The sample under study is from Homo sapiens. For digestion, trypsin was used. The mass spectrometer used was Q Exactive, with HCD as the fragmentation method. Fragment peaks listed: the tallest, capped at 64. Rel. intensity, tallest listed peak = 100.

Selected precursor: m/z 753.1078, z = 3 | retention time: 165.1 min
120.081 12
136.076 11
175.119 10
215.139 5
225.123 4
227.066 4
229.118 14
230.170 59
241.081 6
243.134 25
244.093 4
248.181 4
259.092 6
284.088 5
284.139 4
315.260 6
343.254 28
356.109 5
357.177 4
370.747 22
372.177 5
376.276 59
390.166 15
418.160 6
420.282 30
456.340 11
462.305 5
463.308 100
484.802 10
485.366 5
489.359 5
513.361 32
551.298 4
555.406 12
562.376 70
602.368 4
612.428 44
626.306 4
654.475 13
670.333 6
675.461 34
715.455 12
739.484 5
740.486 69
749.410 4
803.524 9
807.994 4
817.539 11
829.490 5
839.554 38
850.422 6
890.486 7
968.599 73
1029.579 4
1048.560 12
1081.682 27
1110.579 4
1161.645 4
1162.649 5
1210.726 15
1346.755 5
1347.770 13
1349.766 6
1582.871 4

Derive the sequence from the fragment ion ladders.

The precursor sits at m/z 753.1078 with charge 3+, so the neutral mass is 2256.302 Da.

y series, C-terminal residue first, counted from water plus a proton (19.018):
y1 376.276: +357.258 = K(+229.16)
y2 463.308: +87.032 = S
y3 562.376: +99.068 = V
y4 675.461: +113.085 = L/I
y 803.524: +128.063 = tentatively Q, or A + G, order unknown
Remaining mass between the last y ion and MH+: 1453.78 = an unread stretch

Here is the b series, read from the N-terminus and starting from a proton (1.007):
b1 343.254: +342.247 = L/I with the terminal +229.16
b3 513.361: +170.107 = tentatively A + V, or G + L/I, order unknown
b4 612.428: +99.067 = V
b5 740.486: +128.058 = Q
b6 839.554: +99.068 = V
b7 968.599: +129.045 = E
b8 1081.682: +113.083 = L/I
b9 1210.726: +129.044 = E

Between the cleavages of b 1210.726 and y 803.524, by the precursor mass: 244.07 = tentatively D + E, order unknown

Partial sequence: [TMT6plex]-L<170.107>VQVELE<244.07><128.063>LVSK[TMT6plex]. Leu and Ile weigh the same, so both are written L.

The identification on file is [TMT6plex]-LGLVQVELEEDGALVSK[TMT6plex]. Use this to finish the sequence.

GL accounts for the 170.107 gap (calc. 170.106).
ED accounts for the 244.07 gap (calc. 244.070).
GA accounts for the 128.063 gap (calc. 128.059).
Total: 2256.298 Da calculated, 2256.302 Da from the precursor.

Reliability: 98%
Ions assigned: y1 at 376.276; y2 at 463.308; y3 at 562.376; y4 at 675.461; y6 at 803.524; b1 at 343.254; b3 at 513.361; b4 at 612.428; b5 at 740.486; b6 at 839.554; b7 at 968.599; b8 at 1081.682; b9 at 1210.726; y8-H2O at 1029.579; a1 at 315.260; a3 at 485.366; int(EL-CO) at 215.139; int(EL-H2O) at 225.123; int(VE) at 229.118; int(EE-H2O) at 241.081; int(EL) at 243.134; int(DGA) at 244.093; int(EE) at 259.092; int(QVE) at 357.177; int(ELE) at 372.177; tag ion at 230.170